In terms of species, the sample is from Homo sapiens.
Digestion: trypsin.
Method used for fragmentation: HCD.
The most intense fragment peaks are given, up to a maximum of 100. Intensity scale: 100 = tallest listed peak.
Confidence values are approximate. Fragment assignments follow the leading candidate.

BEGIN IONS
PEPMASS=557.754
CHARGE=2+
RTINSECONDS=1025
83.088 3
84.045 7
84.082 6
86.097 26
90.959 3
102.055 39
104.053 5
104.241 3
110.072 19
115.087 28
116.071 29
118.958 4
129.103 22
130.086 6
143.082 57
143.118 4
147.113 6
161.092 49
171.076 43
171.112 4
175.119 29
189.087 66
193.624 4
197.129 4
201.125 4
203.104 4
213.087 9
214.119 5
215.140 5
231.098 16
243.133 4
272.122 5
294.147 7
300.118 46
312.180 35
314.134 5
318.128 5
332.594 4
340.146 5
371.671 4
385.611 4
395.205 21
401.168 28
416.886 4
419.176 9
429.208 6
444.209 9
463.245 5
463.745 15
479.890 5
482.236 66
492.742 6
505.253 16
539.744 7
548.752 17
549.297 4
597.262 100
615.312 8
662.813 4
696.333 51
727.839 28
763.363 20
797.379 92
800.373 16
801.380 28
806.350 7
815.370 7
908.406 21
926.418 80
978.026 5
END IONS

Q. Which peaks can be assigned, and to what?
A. 175.119 = y1 | 395.205 = y3 | 482.236 = y4 | 597.262 = y5 | 696.333 = y6 | 797.379 = y7 | 926.418 = y8 | 189.087 = b2 | 318.128 = b3 | 419.176 = b4 | 908.406 = y8-H2O | 171.076 = b2-H2O | 300.118 = b3-H2O | 401.168 = b4-H2O | 161.092 = a2 | 548.752 = p-H2O^2 | 201.125 = internal TV | 203.104 = internal TE-CO | 213.087 = internal TE-H2O | 231.098 = internal TE | 84.045 = Imm-E-H2O | 102.055 = Imm-E

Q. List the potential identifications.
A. STETVDSGYR - firm

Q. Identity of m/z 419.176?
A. Peak m/z 419.176 -> b4: the first 4 residues (STET), charge 1+.